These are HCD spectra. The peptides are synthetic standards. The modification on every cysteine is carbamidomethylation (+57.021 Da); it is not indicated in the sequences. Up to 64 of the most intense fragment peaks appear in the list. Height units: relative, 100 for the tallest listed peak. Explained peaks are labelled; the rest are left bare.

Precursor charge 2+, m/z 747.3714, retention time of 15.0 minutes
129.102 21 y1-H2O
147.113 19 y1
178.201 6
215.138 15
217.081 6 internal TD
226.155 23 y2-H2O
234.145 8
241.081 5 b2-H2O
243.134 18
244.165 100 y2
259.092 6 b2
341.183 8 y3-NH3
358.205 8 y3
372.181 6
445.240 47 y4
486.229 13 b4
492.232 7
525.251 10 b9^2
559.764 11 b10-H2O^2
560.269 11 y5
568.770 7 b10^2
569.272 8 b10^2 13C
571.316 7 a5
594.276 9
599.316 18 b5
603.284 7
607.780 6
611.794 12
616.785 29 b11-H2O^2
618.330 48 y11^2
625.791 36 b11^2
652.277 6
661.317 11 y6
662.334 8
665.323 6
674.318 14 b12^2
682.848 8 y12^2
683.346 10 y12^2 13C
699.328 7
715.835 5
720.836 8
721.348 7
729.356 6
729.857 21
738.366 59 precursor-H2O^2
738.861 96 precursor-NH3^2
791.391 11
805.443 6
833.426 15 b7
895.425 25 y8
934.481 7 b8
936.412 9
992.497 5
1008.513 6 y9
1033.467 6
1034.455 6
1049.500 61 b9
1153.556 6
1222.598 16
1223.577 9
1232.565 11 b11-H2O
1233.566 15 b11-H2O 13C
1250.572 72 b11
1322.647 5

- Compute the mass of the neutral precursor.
  Take the m/z, subtract 1.00728, multiply what remains by 2, and you get 1492.728 Da.

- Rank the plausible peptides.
    EEARLPHTDSNPK (99%)